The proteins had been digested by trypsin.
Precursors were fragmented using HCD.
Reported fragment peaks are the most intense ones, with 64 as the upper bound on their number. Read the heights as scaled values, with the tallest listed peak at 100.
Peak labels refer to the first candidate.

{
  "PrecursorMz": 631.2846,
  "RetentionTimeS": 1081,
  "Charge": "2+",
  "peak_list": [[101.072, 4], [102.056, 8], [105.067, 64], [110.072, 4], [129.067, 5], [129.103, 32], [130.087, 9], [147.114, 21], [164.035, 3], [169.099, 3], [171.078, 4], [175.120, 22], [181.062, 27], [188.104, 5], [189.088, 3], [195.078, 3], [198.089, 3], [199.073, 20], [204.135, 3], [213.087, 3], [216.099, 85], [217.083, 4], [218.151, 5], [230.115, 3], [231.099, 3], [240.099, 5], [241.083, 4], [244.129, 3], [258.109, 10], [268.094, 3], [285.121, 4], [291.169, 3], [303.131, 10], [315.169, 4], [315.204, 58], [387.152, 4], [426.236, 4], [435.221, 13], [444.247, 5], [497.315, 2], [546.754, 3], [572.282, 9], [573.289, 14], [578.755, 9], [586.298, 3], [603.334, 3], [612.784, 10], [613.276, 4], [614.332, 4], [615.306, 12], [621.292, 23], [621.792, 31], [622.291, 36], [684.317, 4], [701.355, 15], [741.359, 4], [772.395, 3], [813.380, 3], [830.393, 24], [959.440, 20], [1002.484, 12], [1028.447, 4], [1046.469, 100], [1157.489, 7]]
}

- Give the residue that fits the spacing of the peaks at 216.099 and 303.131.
  The separation is 87.032, consistent with serine (S) at residue mass 87.032.

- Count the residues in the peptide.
  A total of 11 residues.

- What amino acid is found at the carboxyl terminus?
  Lysine, symbol K.

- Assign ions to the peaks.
  y1 +K (147.114), y2 +A (218.151), y3 +P (315.204), y4 +E (444.247), y5 +E (573.289), y6 +Q (701.355), y7 +E (830.393), y8 +E (959.440), y9 +S (1046.469), b2 +SQ (216.099), b3 +S (303.131), y1-H2O (129.103), y1-NH3 (130.087), y4-H2O (426.236), y6-NH3 (684.317), y9-H2O (1028.447), y10-NH3 (1157.489), y10-H2O^2 (578.755), b2-H2O (198.089), b2-NH3 (199.073), b3-H2O (285.121), a2 (188.104), int(PA) (169.099), int(SE-CO) (189.088), int(SE) (217.083), int(EQ-CO) (230.115), int(EQ-H2O) (240.099), int(EQ) (258.109), int(EEQ) (387.152), immonium Q (101.072), immonium E (102.056)

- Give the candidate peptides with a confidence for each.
  SQSEEQEEPAK (0.99)

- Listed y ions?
  y1, y2, y3, y4, y5, y6, y7, y8 and y9.